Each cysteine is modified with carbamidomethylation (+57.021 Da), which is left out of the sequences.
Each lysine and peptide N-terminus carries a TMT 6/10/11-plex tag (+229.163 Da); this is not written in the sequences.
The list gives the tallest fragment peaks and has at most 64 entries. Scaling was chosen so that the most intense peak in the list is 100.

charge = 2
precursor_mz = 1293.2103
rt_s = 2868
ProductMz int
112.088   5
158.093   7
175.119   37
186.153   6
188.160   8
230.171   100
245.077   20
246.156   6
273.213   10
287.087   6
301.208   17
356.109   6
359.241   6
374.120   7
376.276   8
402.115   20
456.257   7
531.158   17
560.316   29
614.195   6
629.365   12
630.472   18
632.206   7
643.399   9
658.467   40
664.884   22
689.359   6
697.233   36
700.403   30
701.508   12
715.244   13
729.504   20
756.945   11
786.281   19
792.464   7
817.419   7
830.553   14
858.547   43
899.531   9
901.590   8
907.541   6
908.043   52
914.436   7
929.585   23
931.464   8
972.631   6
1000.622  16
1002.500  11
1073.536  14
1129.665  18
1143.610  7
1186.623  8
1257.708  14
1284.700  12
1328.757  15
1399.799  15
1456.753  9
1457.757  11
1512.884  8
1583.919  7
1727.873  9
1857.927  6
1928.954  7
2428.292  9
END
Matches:
#1 AKAEAAEQAALAANQESNIAR | firm, 99%
Modifications: only the fixed ones | Formula: C103[13C]8H187N31[15N]2O37 | Calculated monoisotopic mass: 2584.3975 Da | Precursor error: +3.3 ppm | Cleavages seen: 18 of 20 | From protein: Junctophilin-2 (Jph2, Q9ET78) | Protein's organism: Mus musculus | Observed mass: 2584.406 Da | Residues whose order the peaks leave open: Q8-A9, S17-N18
Fragment matches:
| m/z | ion |
|---|---|
| 112.088 | immonium R-NH3 |
| 158.093 | y1-NH3 |
| 175.119 | y1 |
| 230.171 | whole tag |
| 246.156 | y2 |
| 273.213 | a1 |
| 301.208 | b1 |
| 359.241 | y3 |
| 456.257 | y4-NH3 |
| 560.316 | y5 |
| 630.472 | a2 |
| 658.467 | b2 |
| 689.359 | y6 |
| 700.403 | b10^2 |
| 701.508 | a3 |
| 729.504 | b3 |
| 756.945 | b11^2 |
| 792.464 | b12^2 |
| 817.419 | y7 |
| 830.553 | a4 |
| 858.547 | b4 |
| 901.590 | a5 |
| 914.436 | y8-NH3 |
| 929.585 | b5 |
| 931.464 | y8 |
| 972.631 | a6 |
| 1000.622 | b6 |
| 1002.500 | y9 |
| 1073.536 | y10 |
| 1129.665 | b7 |
| 1186.623 | y11 |
| 1284.700 | prec-NH3^2 |
| 1328.757 | b9 |
| 1399.799 | b10 |
| 1456.753 | y14 |
| 1457.757 | y14 isotope |
| 1512.884 | b11 |
| 1583.919 | b12 |
| 1727.873 | y17 |

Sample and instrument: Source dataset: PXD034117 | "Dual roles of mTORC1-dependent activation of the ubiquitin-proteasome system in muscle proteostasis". The sample is from Mus musculus. Recorded for this sample: material: skeletal muscle. Digestion enzyme: trypsin. Instrument for these spectra: Q Exactive HF.